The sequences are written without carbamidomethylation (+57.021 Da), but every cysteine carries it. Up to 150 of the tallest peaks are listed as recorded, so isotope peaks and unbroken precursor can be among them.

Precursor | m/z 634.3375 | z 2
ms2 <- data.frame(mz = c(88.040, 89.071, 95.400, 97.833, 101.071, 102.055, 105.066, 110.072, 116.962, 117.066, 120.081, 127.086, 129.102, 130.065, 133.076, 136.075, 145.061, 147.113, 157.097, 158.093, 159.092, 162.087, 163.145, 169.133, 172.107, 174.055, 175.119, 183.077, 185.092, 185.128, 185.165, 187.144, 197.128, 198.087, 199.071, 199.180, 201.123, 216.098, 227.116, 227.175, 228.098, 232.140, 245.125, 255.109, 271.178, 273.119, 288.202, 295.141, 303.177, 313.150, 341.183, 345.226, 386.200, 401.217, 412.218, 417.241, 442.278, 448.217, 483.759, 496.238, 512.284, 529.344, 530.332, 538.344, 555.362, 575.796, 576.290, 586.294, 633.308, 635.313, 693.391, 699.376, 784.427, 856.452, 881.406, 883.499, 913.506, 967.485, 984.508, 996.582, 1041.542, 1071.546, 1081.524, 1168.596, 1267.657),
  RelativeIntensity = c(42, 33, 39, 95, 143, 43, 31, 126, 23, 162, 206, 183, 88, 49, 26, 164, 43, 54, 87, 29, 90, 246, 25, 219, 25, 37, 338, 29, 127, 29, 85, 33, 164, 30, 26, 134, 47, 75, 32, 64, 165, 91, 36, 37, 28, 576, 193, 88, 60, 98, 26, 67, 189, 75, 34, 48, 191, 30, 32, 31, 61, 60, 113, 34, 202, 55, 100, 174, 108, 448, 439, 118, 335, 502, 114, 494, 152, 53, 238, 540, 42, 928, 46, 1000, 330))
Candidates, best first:
#1 VPSQYYLELR - confident
Modifications: none
Theoretical neutral mass: 1266.6608 Da
Error: -0.3 ppm
Cleavages seen: 9 of 9
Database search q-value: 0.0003
Neutral mass: 1266.660 Da
Residues the ladder does not order: none
Matched peaks:
101.071  imm. Q
102.055  imm. E
136.075  imm. Y
158.093  y1-NH3
169.133  a2
175.119  y1
197.128  b2
271.178  y2-NH3
288.202  y2
295.141  int PSQ-H2O
313.150  int PSQ
412.218  b4
417.241  y3
483.759  y7-H2O++
530.332  y4
575.796  y9-H2O++
576.290  y9-NH3++
693.391  y5
856.452  y6
967.485  y7-NH3
984.508  y7
1071.546  y8
1168.596  y9
1267.657  prec

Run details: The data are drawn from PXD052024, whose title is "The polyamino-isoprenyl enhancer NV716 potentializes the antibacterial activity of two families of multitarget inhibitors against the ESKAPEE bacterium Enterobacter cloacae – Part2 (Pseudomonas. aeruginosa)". Organism(s): Pseudomonas aeruginosa BWHPSA046. The sample: strain: PAO1; material: total cell lysate; extract: streptavidin enrichment of desthiobiotin-clicked proteins. Digested with trypsin. Instrument = Q Exactive Plus. Fragments with a clear isotope pattern were recalculated as singly charged ions.